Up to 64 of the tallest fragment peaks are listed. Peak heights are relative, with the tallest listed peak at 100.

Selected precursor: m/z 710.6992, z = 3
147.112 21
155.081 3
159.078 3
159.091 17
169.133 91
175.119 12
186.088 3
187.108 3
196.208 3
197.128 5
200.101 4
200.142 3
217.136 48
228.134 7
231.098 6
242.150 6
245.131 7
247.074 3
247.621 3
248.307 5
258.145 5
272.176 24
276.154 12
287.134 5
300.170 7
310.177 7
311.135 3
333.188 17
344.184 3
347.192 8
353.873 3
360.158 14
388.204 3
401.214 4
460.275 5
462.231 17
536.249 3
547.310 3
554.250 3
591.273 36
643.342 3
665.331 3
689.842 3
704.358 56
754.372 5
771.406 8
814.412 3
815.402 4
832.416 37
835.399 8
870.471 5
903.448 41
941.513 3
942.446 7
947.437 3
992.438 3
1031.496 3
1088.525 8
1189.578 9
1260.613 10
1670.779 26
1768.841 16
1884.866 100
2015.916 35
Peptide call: WLTELQVATGQAQLEEASR, probability 0.99
PTMs: none | Formula: C92H148N26O32 | Calculated mass: 2129.0753 Da | Intensity explained: 43% | Bond coverage: 15 of 18 | Protein's organism: Caenorhabditis elegans | Observed mass: 2129.076 Da
Annotated peaks:
175.119	y1 +R
333.188	y3 +AS
462.231	y4 +E
591.273	y5 +E
704.358	y6 +L
832.416	y7 +Q
903.448	y8 +A
1031.496	y9 +Q
1088.525	y10 +G
1189.578	y11 +T
1260.613	y12 +A
300.170	b2 +WL
401.214	b3 +T
643.342	b5 +EL
771.406	b6 +Q
870.471	b7 +V
941.513	b8 +A
287.134	y5-H2O 2+
814.412	y7-H2O
536.249	y10-NH3 2+
754.372	b6-NH3
272.176	a2
186.088	int. GQ
200.101	int. QA
228.134	int. QV
231.098	int. TE
242.150	int. LQ
344.184	int. LTE
159.091	Imm-W

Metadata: Taxonomy: Caenorhabditis elegans. Sample details: material: whole worm lysate, RNA bait pulldown; time: gravid adult; medium: NGM plates with E. coli HB101. The sample was digested using trypsin. Instrument for these spectra: Q Exactive. Fragment peaks have been charge-reduced to 1+ wherever their charge could be determined.